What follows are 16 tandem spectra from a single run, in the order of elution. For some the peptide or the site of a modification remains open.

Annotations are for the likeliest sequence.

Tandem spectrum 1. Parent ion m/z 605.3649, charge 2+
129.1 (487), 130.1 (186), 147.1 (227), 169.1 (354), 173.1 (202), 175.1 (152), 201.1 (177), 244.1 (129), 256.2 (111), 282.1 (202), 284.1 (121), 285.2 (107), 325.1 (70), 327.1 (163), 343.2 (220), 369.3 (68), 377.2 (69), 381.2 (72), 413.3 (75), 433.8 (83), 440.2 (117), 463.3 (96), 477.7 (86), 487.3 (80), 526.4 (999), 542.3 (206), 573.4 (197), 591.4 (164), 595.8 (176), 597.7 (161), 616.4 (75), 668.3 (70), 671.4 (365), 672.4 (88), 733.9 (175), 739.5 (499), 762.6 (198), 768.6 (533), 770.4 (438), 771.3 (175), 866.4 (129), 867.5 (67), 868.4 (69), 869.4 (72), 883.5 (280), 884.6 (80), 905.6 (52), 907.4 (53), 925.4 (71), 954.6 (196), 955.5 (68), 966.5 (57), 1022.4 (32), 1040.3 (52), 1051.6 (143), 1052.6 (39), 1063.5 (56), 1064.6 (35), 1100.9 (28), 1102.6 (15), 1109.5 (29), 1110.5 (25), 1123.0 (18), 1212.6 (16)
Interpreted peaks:
y1-H2O: 129.1
y1: 147.1
b3: 256.2
y3-H2O: 325.1
b4: 327.1
y3: 343.2
b5: 440.2
y10++: 526.4
y5: 542.3
b7: 668.3
y6: 671.4
y6 13C: 672.4
b8: 739.5
y7: 770.4
y7 13C: 771.3
b9: 867.5
y8: 883.5
y8 13C: 884.6
y9: 954.6
y9 13C: 955.5
y10: 1051.6
y10 13C: 1052.6
b11: 1063.5
b11 13C: 1064.6
Shortlist:
  ASPAIVEAKPVK - 99%
Modifications: none
Chemical formula: C55H96N14O16
Bonds covered: 9 of 11

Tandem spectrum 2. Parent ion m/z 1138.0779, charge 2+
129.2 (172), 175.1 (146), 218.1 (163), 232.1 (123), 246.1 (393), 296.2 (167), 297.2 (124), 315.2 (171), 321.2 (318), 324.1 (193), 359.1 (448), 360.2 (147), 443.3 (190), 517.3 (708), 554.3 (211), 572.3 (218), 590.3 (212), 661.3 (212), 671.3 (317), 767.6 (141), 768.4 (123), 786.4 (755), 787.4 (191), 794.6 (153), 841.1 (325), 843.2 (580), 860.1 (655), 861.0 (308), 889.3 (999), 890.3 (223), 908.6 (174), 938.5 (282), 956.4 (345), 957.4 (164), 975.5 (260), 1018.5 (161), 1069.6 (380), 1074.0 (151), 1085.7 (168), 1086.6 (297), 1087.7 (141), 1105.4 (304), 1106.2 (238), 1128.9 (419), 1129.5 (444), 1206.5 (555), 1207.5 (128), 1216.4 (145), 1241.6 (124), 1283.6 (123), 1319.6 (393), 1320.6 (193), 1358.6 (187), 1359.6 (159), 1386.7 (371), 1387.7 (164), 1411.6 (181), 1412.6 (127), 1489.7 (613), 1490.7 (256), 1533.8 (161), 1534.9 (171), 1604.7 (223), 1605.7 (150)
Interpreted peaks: -
Shortlist: not identified

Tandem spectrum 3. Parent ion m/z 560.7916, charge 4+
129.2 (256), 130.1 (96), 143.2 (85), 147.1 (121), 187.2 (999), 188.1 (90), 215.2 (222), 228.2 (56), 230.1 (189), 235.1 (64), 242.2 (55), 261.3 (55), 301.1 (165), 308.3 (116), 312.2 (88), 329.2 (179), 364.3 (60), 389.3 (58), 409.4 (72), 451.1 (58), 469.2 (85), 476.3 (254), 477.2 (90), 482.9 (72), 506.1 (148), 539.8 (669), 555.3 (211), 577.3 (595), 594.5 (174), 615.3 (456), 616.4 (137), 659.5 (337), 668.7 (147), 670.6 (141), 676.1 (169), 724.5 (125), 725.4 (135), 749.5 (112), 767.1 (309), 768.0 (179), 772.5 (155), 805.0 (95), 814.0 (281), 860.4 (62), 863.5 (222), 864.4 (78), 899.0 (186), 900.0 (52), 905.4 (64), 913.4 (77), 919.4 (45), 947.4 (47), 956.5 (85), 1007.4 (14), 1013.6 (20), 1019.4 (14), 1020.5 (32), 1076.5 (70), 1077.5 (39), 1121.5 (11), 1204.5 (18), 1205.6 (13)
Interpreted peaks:
a2: 187.2
b2: 215.2
a3: 301.1
b3-NH3 or y3-NH3: 312.2
y3 or b3: 329.2
y4: 476.3
y4 13C: 477.2
b15+++: 555.3
y5: 577.3
y11++: 615.3
b12-H2O++: 659.5
b12++: 668.7
y18+++: 676.1
b13++ or b7-H2O: 725.4
y13++: 749.5
b14-H2O++: 767.1
y14-H2O++: 805.0
y14++: 814.0
y15++: 863.5
y16++: 899.0
y8: 905.4
y17++ or b17++: 956.5
y18++: 1013.6
y9: 1020.5
Shortlist:
  TLNDAVEVK[Acetyl]HADNTLTFGPR - 70%
  none of these - 30%

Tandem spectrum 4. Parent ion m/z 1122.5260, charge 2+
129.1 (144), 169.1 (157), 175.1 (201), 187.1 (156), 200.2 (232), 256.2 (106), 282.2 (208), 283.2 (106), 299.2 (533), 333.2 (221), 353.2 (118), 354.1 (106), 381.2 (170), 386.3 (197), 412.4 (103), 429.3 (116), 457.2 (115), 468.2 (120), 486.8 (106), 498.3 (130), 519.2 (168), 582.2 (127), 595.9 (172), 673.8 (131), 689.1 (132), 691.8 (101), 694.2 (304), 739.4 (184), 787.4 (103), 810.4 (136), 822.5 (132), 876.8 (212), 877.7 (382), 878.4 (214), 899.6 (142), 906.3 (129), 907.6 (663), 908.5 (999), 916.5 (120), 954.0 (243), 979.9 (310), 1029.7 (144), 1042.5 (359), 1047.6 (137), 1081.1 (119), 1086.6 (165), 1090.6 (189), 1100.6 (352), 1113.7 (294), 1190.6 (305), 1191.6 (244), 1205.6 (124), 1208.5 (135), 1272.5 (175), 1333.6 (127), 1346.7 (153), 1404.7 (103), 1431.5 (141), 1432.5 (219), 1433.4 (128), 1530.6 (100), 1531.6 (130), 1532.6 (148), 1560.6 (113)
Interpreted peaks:
y1: 175.1
b2: 200.2
b3-NH3: 282.2
b3: 299.2
y3: 333.2
b4-NH3: 381.2
a5: 457.2
b5-NH3: 468.2
y5: 519.2
y7: 739.4
y8: 810.4
y10: 1086.6
prec-H2O++: 1113.7
y12: 1272.5
Shortlist:
  QAVVSAQ[Deamidated]SSLDAM[Oxidation]EAGYSVGTR - 55%
  none of these - 45%

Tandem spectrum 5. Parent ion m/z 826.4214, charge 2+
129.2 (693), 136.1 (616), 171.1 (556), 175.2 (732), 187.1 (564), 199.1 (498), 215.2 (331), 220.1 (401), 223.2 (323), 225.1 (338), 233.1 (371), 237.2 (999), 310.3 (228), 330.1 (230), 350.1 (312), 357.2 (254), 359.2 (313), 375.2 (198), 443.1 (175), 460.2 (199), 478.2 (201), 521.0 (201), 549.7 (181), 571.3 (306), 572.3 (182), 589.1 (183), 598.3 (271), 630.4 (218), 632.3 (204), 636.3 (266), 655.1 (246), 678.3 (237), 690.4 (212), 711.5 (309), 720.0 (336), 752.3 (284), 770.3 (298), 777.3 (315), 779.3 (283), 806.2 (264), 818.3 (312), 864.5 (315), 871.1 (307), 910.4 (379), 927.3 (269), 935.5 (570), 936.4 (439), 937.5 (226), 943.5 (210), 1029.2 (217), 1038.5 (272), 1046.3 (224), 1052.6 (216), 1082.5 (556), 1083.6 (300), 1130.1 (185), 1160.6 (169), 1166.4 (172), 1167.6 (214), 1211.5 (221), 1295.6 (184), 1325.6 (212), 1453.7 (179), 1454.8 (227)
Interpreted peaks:
y1-H2O: 129.2
a2: 171.1
b2: 199.1
b4: 357.2
y3: 375.2
y6: 632.3
y14++: 777.3
y7: 779.3
prec-NH3++: 818.3
y8: 910.4
y9: 1038.5
y10: 1166.4
y11: 1295.6
y13: 1453.7
Shortlist:
  VVSAEQQMFSGLVEK - 90%
Modifications: none
Chemical formula: C72H118N18O24S
Bonds covered: 9 of 14

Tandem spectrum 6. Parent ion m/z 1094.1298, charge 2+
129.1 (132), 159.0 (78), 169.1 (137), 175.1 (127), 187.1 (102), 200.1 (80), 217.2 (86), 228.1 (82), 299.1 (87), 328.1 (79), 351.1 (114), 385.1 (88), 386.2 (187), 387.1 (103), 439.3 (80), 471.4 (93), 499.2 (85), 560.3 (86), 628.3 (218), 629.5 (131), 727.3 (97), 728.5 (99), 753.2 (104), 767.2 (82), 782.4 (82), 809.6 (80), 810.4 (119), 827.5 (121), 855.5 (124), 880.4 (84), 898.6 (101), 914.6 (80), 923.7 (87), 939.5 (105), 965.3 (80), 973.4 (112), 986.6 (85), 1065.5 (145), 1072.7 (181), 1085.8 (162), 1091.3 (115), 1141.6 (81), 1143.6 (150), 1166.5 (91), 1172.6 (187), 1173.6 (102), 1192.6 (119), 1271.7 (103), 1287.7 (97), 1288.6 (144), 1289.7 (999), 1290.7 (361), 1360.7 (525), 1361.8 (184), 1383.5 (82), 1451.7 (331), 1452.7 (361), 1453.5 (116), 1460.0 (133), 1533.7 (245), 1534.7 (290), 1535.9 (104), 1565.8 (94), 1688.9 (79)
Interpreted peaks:
y1-H2O: 129.1
y2-H2O: 200.1
y3-H2O: 299.1
b3: 386.2
a4: 471.4
b4: 499.2
b6: 728.5
y7: 767.2
b7-H2O: 809.6
b7-NH3: 810.4
b7: 827.5
b8-H2O: 880.4
b8: 898.6
y9: 939.5
y12: 1192.6
y13-H2O: 1271.7
y13: 1289.7
y13 13C: 1290.7
y14: 1360.7
y14 13C: 1361.8
y15: 1460.0
y17: 1688.9
Shortlist:
  K[Carbamyl]TLLTQVAPPGVTAHVVDVAK - 40%
  none of these - 60%

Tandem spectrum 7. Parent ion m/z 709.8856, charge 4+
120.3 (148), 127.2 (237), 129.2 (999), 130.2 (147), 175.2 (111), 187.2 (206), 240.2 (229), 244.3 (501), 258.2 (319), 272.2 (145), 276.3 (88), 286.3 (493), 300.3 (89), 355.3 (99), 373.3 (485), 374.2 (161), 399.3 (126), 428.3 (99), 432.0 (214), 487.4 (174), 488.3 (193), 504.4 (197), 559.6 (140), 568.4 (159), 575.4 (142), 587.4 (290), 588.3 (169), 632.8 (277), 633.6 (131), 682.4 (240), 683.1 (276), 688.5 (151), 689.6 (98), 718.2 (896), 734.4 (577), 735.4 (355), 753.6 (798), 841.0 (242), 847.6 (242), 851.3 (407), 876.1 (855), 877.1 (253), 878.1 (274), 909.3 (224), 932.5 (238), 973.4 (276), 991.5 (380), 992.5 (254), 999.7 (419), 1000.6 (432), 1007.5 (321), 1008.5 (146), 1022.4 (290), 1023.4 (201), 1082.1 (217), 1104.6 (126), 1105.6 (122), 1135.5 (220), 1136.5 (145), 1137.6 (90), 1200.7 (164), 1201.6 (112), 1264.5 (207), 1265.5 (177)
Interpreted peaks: -
Shortlist: no confident match

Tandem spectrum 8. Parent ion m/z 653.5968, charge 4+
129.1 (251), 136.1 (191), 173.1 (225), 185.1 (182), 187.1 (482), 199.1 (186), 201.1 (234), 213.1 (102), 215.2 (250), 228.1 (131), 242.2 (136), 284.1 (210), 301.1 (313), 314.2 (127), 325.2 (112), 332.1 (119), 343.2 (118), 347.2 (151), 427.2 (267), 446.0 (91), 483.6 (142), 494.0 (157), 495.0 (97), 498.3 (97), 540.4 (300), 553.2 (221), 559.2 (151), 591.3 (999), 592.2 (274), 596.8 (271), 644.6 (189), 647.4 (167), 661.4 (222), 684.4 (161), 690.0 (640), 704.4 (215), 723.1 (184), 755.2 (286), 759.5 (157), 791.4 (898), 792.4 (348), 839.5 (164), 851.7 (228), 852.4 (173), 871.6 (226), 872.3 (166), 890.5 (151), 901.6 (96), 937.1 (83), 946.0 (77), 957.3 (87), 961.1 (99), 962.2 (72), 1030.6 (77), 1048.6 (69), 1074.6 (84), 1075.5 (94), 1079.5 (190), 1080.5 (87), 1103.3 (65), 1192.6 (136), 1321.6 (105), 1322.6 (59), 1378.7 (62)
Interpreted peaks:
y1-H2O: 129.1
immonium Y: 136.1
y2-H2O: 242.2
b2: 301.1
y3: 347.2
b7++: 427.2
y8++: 446.0
b8++: 483.6
b9++: 540.4
y5: 591.3
y5 13C: 592.2
b10++: 596.8
b11++ or y19+++: 661.4
b12++: 690.0
y6: 704.4
y7: 791.4
y7 13C: 792.4
b16-NH3++ or b16-H2O++: 852.4
y8: 890.5
b17-H2O++: 901.6
y10-H2O: 1030.6
y10: 1048.6
b9: 1079.5
b9 13C: 1080.5
b10: 1192.6
b11: 1321.6
b11 13C: 1322.6
b12: 1378.7
Shortlist:
  YHAEQSHLLIEGPSGTVSLPFSLK at M+1 - 99%
Modifications: none
Chemical formula: C119H184N30O36
Bonds covered: 13 of 23

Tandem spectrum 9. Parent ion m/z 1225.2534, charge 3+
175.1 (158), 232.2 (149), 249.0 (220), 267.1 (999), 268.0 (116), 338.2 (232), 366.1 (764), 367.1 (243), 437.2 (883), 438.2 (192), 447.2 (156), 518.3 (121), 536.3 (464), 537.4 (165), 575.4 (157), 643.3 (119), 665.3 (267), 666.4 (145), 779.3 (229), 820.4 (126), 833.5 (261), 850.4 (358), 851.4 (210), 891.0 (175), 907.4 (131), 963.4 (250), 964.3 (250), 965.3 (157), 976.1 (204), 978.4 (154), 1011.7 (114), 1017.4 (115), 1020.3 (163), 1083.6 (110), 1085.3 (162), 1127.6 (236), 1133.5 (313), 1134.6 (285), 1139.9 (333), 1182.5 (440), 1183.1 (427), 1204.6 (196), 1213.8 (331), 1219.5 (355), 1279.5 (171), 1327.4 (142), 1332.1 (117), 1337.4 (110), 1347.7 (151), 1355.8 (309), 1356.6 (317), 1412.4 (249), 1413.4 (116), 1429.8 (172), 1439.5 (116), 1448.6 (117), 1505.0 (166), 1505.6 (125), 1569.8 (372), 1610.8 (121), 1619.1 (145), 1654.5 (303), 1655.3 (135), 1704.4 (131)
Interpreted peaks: -
Shortlist: unassigned

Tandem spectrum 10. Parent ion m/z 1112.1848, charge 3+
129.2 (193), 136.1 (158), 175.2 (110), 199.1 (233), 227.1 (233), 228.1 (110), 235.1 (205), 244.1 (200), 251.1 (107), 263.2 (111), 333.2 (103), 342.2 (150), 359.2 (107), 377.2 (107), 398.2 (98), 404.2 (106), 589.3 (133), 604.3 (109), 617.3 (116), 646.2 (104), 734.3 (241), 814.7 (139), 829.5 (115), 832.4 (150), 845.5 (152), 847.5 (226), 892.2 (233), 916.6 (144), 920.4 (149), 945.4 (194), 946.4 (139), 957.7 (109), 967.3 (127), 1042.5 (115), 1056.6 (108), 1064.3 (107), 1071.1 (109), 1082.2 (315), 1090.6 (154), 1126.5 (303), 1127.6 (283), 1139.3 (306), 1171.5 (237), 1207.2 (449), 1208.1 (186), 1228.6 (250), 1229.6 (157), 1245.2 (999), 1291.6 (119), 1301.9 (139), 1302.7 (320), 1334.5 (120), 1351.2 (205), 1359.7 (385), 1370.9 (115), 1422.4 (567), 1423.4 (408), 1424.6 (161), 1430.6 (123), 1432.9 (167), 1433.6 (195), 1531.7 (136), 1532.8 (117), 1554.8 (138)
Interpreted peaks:
immonium Y: 136.1
y1: 175.2
a2: 199.1
b2: 227.1
b3: 342.2
b5: 617.3
y6: 646.2
y7: 832.4
y16++: 916.6
y8: 945.4
y8 13C: 946.4
y19++: 1082.2
y20++: 1139.3
y10: 1171.5
y11: 1228.6
y11 13C: 1229.6
y22++: 1245.2
y23++: 1302.7
y24++: 1359.7
y13: 1430.6
y25++: 1433.6
y14: 1531.7
y14 13C: 1532.8
y27++: 1554.8
Shortlist:
  LLDQFNN[Deamidated]PDNPYAHYTTTGPEIWQQTGGR - 40%
  LLDQFN[Deamidated]NPDNPYAHYTTTGPEIWQQTGGR - 25%
  LLDQFNNPDN[Deamidated]PYAHYTTTGPEIWQQTGGR - 25%
These differ only in where the modification sits.

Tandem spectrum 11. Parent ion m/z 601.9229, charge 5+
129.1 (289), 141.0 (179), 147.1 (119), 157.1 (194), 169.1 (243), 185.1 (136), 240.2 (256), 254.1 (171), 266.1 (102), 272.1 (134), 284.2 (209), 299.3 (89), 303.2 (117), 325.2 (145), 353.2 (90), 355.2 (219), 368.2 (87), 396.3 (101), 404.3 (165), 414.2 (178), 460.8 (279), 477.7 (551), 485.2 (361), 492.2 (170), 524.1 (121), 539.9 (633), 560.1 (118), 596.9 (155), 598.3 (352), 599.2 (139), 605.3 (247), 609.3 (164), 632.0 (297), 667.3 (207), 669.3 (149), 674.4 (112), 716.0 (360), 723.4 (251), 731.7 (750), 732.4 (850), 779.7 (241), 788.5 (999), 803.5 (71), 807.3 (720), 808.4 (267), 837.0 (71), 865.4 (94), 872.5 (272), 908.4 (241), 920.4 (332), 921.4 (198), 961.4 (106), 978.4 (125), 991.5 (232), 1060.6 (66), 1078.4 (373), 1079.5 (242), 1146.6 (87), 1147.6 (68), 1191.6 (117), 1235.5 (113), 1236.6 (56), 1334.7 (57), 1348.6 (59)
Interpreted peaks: -
Shortlist: unknown

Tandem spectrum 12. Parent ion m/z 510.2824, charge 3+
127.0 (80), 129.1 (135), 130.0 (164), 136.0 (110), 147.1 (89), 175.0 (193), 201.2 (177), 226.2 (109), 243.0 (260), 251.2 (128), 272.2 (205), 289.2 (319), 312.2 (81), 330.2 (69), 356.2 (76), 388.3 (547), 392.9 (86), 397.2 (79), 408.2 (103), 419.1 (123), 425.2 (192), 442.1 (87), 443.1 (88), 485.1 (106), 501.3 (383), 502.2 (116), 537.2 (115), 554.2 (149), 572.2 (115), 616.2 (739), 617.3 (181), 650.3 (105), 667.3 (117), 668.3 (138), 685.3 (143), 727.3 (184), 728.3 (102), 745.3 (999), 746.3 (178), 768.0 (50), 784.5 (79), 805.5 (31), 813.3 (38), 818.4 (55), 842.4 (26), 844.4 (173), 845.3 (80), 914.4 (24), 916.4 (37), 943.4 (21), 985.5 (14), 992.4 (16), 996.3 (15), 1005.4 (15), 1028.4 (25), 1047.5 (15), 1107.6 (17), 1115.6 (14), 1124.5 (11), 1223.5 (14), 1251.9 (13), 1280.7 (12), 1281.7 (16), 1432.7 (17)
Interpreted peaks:
y1: 175.0
b2 or b4++: 243.0
y4++: 251.2
y2: 289.2
b3: 356.2
y3: 388.3
b7++: 392.9
b4: 485.1
y4: 501.3
y4 13C: 502.2
b5-H2O: 554.2
b5: 572.2
y5: 616.2
y5 13C: 617.3
b6-H2O: 667.3
b6-NH3: 668.3
b6: 685.3
y6-H2O: 727.3
y6-H2O 13C: 728.3
y6: 745.3
y6 13C: 746.3
b7: 784.5
y7: 844.4
y7 13C: 845.3
b9: 1028.4
Shortlist:
  AK[Carbamyl]LESLVEDLVNR - 70%
  [Carbamyl]-AKLESLVEDLVNR - 20%
These differ only in where the modification sits.

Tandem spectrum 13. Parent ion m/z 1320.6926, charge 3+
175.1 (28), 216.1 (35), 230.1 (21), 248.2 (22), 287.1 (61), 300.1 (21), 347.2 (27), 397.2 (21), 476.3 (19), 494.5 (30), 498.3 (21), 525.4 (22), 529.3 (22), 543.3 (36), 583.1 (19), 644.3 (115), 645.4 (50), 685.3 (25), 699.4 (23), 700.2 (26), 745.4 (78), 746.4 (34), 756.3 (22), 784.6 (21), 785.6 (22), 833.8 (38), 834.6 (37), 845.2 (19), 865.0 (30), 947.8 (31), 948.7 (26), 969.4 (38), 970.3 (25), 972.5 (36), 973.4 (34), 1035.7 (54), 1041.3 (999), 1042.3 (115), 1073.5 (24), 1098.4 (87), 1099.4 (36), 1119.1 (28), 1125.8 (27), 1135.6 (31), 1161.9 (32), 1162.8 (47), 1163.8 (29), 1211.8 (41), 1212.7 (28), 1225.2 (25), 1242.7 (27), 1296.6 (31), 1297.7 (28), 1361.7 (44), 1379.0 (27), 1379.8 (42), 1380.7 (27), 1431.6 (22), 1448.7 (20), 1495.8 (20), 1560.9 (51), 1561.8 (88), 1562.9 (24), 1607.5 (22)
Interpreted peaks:
y2: 248.2
y3: 347.2
y4: 476.3
y5-H2O: 529.3
y6: 644.3
y6 13C: 645.4
y7: 745.4
y7 13C: 746.4
y10: 972.5
y20++: 1041.3
y11: 1135.6
y27++: 1361.7
y14: 1448.7
y31++: 1561.8
Shortlist:
  GATIPYHPSLSLGTVLLSANQGFSVQGQYGAVTPAEVTK at M+1 - 90%
Modifications: none
Chemical formula: C178H280N46O56
Bonds covered: 11 of 38

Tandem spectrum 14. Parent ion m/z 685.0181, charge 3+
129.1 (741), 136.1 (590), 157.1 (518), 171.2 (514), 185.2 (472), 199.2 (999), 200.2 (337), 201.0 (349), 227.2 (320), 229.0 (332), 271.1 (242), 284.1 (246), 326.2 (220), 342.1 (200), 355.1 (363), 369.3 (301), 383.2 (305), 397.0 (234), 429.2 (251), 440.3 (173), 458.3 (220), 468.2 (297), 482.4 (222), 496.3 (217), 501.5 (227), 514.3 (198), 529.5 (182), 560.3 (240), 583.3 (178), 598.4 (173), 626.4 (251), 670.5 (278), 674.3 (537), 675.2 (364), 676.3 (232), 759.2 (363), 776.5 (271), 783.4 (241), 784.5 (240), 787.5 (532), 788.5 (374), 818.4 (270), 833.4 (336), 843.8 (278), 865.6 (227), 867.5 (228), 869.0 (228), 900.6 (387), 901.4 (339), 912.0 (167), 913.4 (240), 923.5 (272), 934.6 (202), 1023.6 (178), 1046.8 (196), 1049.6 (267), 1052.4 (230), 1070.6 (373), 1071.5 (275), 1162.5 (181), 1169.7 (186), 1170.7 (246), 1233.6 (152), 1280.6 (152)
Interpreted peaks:
a2 or y1-H2O: 157.1
b2: 185.2
b4-H2O: 369.3
y5: 560.3
y10++: 583.3
b7: 674.3
y7: 776.5
y14++: 783.4
y15++: 833.4
y16++: 869.0
y8: 923.5
y17++: 934.6
y9: 1052.4
Shortlist:
  ALMATEGVNIEFTDSGIKR at M+1 - 85%
  ALMATEGVN[Deamidated]IEFTDSGIKR - 5%
Deamidation and a 13C precursor both add about 1 Da.
Modifications: none
Chemical formula: C88H146N24O30S
Bonds covered: 10 of 18

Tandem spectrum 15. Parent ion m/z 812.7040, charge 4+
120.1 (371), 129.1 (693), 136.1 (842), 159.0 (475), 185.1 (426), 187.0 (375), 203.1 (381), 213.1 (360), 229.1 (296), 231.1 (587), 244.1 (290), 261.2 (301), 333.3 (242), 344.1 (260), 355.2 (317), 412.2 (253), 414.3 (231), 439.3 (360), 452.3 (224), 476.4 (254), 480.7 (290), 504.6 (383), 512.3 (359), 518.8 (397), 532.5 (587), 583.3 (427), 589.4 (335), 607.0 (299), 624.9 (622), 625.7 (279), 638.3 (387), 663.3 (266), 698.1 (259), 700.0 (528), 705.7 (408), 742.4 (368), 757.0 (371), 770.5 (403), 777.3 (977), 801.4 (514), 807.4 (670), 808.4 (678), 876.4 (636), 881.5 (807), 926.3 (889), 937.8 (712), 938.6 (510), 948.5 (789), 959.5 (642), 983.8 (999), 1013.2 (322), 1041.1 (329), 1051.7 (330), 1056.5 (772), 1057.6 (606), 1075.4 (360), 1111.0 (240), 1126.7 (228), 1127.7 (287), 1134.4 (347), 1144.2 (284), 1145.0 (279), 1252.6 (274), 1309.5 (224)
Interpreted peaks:
immonium F: 120.1
y1-H2O: 129.1
immonium Y: 136.1
a2: 185.1
b2: 213.1
y3: 439.3
b9++: 480.7
y5: 638.3
y11++ or y17+++: 698.1
b14++: 770.5
y6: 801.4
b16++: 876.4
b17++: 926.3
y7: 948.5
b9: 959.5
b18++: 983.8
b10: 1056.5
b10 13C: 1057.6
a11: 1127.7
y19++: 1144.2
Shortlist:
  IVIRPLPGLPVIRDLVVDM[Oxidation]GQFYAQYEK at M+2 - 90%
Modifications: oxidation on M19
Chemical formula: C151H241N37O40S
Bonds covered: 11 of 27

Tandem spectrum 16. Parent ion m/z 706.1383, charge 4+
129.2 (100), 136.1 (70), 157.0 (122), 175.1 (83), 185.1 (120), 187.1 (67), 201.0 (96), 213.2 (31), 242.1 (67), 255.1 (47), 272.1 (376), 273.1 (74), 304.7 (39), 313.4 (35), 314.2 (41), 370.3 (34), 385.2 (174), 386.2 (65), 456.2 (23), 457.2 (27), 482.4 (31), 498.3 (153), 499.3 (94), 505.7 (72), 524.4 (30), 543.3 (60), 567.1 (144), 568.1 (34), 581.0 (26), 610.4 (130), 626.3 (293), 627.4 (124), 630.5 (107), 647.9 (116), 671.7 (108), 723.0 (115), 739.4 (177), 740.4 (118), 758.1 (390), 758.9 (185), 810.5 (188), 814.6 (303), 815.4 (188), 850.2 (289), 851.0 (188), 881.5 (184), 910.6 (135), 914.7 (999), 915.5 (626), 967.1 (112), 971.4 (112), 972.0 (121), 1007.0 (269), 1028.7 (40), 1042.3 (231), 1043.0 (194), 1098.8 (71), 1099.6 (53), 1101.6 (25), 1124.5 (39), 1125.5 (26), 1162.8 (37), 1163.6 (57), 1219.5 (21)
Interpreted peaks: -
Shortlist: unassigned

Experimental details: Digestion enzyme: trypsin. MS/MS on Orbitrap Fusion, fragmentation by HCD. Low-resolution MS/MS; allow 0.5 m/z on fragment masses.